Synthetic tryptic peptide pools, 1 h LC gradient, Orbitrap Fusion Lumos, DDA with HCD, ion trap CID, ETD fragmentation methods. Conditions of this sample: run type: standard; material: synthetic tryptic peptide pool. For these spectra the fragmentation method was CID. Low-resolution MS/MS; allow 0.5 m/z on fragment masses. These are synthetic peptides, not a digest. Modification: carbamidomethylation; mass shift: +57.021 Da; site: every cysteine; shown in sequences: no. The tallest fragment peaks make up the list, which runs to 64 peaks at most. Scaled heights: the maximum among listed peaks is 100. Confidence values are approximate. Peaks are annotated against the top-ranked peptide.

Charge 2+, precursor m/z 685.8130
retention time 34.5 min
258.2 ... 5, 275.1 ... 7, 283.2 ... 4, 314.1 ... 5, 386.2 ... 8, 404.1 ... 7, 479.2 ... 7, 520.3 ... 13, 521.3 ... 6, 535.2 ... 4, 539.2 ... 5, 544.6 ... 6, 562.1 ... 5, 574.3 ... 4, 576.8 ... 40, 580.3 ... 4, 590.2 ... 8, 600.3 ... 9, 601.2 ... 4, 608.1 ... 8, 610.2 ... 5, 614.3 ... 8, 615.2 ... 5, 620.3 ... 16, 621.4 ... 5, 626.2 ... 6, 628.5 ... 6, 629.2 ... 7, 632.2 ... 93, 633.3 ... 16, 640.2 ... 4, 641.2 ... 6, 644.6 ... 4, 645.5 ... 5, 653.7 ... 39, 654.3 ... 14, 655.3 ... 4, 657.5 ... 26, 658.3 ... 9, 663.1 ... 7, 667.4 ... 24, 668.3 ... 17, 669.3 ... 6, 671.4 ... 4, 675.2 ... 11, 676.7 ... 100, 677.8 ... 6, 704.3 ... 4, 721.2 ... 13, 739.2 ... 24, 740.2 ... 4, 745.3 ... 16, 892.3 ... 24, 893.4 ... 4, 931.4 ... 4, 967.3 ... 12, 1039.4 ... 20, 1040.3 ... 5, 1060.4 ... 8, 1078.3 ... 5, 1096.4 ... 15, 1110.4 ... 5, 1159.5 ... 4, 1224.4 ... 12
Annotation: 258.2 [y_2-NH3], 275.1 [y_2], 314.1 [b_3-H2O], 386.2 [y_3-H2O], 404.1 [y_3], 479.2 [b_4], 520.3 [y_8^2], 535.2 [y_4], 576.8 [y_9^2], 608.1 [b_5-H2O], 614.3 [y_5-H2O], 620.3 [y_10^2], 626.2 [b_5], 632.2 [y_5], 633.3 [y_5 M+1], 676.7 [p-H2O^2], 721.2 [b_6-H2O], 739.2 [b_6], 740.2 [b_6 M+1], 745.3 [y_6], 892.3 [y_7], 893.4 [y_7 M+1], 967.3 [b_8], 1039.4 [y_8], 1040.3 [y_8 M+1], 1078.3 [b_9-H2O], 1096.4 [b_9], 1224.4 [b_10]
Matches:
#1 MSIM[Oxidation]M[Oxidation]LPMEQK - 99%
Chemical formula: C56H99N13O18S4
Explained intensity: 63%
Precursor neutral mass: 1369.611 Da